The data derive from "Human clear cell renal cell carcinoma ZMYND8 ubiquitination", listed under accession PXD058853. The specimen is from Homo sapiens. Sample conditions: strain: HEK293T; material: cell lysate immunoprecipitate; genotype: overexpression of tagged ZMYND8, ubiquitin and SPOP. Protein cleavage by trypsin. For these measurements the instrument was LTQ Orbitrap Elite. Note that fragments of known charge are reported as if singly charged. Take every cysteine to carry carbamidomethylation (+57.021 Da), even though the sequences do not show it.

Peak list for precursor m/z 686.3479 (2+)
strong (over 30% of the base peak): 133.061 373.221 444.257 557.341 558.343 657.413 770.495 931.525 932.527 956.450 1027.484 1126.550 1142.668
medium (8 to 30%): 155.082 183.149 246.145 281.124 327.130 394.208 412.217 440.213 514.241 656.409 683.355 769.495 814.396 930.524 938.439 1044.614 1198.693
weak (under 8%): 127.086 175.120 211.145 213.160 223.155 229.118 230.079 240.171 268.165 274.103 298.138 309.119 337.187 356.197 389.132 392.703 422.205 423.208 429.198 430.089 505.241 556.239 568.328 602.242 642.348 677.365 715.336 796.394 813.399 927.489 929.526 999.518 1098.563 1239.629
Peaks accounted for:
133.06,y1
246.15,y2
568.33,b5
683.36,b6
392.70,b7++
956.45,b9
1027.48,b10
514.24,b10++
1126.55,b11
1239.63,b12
229.12,y2-NH3
938.44,b9-H2O
505.24,b10-H2O++
223.16,a2
1098.56,a11
274.10,int. DTG
389.13,int. DTGD
Putative peptide: HILGFDTGDAVLN (99%)
Formula: C61H94N16O20; Calculated monoisotopic mass: 1370.6830 Da; Precursor error: -1.3 ppm; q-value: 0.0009; Protein: RNA transcription, translation and transport factor protein (RTRAF, Q9Y224); Neutral mass: 1370.681 Da; Termini: one end was not made by the enzyme; Stretches of unproven order: H1-F5, G8-D9